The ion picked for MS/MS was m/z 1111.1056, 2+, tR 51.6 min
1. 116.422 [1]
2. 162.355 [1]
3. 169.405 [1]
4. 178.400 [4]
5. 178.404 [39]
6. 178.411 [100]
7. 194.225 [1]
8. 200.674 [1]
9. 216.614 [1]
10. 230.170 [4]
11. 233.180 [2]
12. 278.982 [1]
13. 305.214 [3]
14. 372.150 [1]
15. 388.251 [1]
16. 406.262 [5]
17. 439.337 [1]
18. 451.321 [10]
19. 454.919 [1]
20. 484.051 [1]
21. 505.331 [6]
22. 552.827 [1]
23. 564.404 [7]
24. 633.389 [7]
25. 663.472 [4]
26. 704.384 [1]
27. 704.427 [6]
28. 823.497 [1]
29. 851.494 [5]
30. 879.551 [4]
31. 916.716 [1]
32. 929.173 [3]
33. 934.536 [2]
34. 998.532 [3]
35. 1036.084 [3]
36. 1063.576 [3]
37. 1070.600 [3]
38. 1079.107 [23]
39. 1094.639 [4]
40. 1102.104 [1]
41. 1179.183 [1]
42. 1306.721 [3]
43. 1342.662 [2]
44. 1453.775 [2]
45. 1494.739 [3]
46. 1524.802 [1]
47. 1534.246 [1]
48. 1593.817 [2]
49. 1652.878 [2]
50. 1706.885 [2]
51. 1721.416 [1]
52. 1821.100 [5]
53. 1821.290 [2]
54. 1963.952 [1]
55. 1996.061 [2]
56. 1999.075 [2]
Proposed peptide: [TMTpro]-TVQAFM[Oxidation]EGSASEVLK[TMTpro]
Est. probability: 0.99
PTMs: a TMTpro tag on the N-terminus, oxidation on M6 and a TMTpro tag on K15 | Formula: C85[13C]14H163N19[15N]4O31S | Monoisotopic mass: 2220.1957 Da | Precursor error: +0.4 ppm | Matched intensity: 35% | Bond coverage: 11 of 14 | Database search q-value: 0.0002 | Precursor neutral mass: 2220.197 Da | Stretches of unproven order: G8-A10, S11-E12
Fragment assignments:
1. 116.422 [1] = unassigned
2. 162.355 [1] = unassigned
3. 169.405 [1] = unassigned
4. 178.400 [4] = unassigned
5. 178.404 [39] = unassigned
6. 178.411 [100] = unassigned
7. 194.225 [1] = unassigned
8. 200.674 [1] = unassigned
9. 216.614 [1] = unassigned
10. 230.170 [4] = unassigned
11. 233.180 [2] = unassigned
12. 278.982 [1] = unassigned
13. 305.214 [3] = whole tag
14. 372.150 [1] = unassigned
15. 388.251 [1] = unassigned
16. 406.262 [5] = b1
17. 439.337 [1] = unassigned
18. 451.321 [10] = y1
19. 454.919 [1] = unassigned
20. 484.051 [1] = unassigned
21. 505.331 [6] = b2
22. 552.827 [1] = unassigned
23. 564.404 [7] = y2
24. 633.389 [7] = b3
25. 663.472 [4] = y3
26. 704.384 [1] = unassigned
27. 704.427 [6] = b4
28. 823.497 [1] = a5
29. 851.494 [5] = b5
30. 879.551 [4] = y5
31. 916.716 [1] = unassigned
32. 929.173 [3] = unassigned
33. 934.536 [2] = b6-CH4SO
34. 998.532 [3] = b6
35. 1036.084 [3] = unassigned
36. 1063.576 [3] = b7-CH4SO
37. 1070.600 [3] = unassigned
38. 1079.107 [23] = precursor-CH4SO 2+
39. 1094.639 [4] = y8
40. 1102.104 [1] = precursor-H2O 2+
41. 1179.183 [1] = unassigned
42. 1306.721 [3] = y10-CH4SO
43. 1342.662 [2] = b10
44. 1453.775 [2] = unassigned
45. 1494.739 [3] = b12-CH4SO
46. 1524.802 [1] = unassigned
47. 1534.246 [1] = unassigned
48. 1593.817 [2] = b13-CH4SO
49. 1652.878 [2] = y13-CH4SO
50. 1706.885 [2] = b14-CH4SO
51. 1721.416 [1] = unassigned
52. 1821.100 [5] = unassigned
53. 1821.290 [2] = unassigned
54. 1963.952 [1] = unassigned
55. 1996.061 [2] = unassigned
56. 1999.075 [2] = unassigned

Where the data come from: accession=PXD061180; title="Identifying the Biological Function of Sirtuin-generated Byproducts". Origin (species): Homo sapiens. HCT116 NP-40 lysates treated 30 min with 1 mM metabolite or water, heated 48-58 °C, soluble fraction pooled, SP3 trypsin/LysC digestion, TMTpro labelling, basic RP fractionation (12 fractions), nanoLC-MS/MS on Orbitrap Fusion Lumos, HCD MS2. Experimental condition: strain: HCT116; material: cell lysate; extract: soluble fraction after 48-58 °C heat gradient; multiplexed treatments: water control, O-acetyl-ADP-ribose, ADP-ribose, nicotinamide, NAD, AMP (1 mM each). The digesting enzyme was trypsin. Data were collected with HCD fragmentation on Orbitrap Fusion Lumos.